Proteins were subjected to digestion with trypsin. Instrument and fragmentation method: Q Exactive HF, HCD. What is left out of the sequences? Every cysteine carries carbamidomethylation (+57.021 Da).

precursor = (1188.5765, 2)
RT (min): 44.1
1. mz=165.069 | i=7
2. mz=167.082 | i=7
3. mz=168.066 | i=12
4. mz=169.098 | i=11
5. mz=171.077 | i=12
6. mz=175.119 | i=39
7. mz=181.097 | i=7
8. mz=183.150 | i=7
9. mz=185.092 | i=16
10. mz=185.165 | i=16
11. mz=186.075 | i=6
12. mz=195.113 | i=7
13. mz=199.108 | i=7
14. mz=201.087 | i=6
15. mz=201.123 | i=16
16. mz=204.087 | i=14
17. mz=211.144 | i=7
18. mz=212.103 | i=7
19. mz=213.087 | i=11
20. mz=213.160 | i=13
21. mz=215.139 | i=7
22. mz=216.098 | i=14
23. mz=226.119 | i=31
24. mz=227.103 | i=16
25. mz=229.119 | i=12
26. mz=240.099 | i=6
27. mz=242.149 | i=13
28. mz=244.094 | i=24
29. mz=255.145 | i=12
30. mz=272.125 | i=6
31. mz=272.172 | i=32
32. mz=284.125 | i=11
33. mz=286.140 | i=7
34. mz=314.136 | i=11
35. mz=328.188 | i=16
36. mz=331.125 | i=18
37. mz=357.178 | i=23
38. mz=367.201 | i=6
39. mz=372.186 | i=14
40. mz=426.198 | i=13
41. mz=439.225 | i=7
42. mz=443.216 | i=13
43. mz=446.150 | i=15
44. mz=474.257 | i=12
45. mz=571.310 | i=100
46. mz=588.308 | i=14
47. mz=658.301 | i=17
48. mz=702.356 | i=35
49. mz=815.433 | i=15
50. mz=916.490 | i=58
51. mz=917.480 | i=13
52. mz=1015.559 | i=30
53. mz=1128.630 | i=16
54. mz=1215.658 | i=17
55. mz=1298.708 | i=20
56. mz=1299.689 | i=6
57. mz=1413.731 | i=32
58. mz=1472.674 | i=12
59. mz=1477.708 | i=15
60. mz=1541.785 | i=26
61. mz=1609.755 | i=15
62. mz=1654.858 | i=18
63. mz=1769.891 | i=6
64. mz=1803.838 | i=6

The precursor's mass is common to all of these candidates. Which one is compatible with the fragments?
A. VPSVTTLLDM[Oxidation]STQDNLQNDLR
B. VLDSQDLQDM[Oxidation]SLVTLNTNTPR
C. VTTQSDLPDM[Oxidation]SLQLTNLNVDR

Candidate B. Match counts for b and y ions: 1 for A, 13 for B and 2 for C.

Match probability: 0.99
Labelled peaks: 175.12 = y1 | 185.17 = a2 | 213.16 = b2 | 255.15 = y2-17 | 272.17 = y2 | 328.19 = b3 | 331.13 = internal DSQ | 357.18 = internal QDL | 446.15 = internal DSQD | 588.31 = y5 | 658.30 = b6 | 702.36 = y6 | 815.43 = y7 | 916.49 = y8 | 1015.56 = y9 | 1128.63 = y10 | 1215.66 = y11 | 1298.71 = y12-64 | 1413.73 = y13-64 | 1477.71 = y13 | 1541.79 = y14-64